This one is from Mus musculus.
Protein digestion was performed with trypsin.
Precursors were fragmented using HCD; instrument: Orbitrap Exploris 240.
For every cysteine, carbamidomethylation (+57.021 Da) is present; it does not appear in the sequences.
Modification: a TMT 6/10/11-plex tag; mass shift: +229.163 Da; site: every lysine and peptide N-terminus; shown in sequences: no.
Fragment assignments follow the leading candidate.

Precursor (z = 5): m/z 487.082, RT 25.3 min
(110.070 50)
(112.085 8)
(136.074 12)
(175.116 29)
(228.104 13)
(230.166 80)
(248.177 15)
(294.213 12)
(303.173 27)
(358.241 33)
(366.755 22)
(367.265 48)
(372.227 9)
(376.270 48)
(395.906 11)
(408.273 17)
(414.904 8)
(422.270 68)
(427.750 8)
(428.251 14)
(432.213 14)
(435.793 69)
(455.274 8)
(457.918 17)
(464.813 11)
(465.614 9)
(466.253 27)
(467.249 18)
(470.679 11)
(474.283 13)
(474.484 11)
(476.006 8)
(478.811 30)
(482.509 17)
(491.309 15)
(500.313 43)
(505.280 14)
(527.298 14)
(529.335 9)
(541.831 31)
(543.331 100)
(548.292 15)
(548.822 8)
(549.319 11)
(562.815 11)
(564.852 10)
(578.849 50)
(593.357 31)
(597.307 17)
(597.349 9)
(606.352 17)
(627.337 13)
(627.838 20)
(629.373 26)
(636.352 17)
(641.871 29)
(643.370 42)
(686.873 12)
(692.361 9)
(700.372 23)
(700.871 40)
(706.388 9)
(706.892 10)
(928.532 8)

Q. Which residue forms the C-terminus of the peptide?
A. Lysine, symbol K.

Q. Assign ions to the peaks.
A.
- 376.270: y1 +K
- 367.265: y2 2+ +K
- 435.793: y3 2+ +H
- 500.313: y4 2+ +E
- 294.213: b1 2+ +K
- 358.241: b2 2+ +Q
- 422.270: b3 2+ +Q
- 478.811: b4 2+ +L
- 543.331: b5 2+ +E
- 578.849: b6 2+ +A
- 643.370: b7 2+ +E
- 491.309: y4-H2O 2+
- 474.283: p-CH4SO 5+
- 110.070: imm H
- 230.166: intact tag
- 474.484: p-CH4SO 5+ 13C

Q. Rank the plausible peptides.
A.
1) KQQLEAEM(+15.99)EHKK: confident, 99%

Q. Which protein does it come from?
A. Calmodulin-regulated spectrin-associated protein 2 (Camsap2, Q8C1B1), residues 1169 to 1180.

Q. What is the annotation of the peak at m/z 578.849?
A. m/z 578.849, ion b6 2+, the first 6 residues (KQQLEA), charge 2+.

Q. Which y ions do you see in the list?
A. y1, y2, y3 and y4.

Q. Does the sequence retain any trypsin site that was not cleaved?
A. Count: 2. Location: after K1 and K11.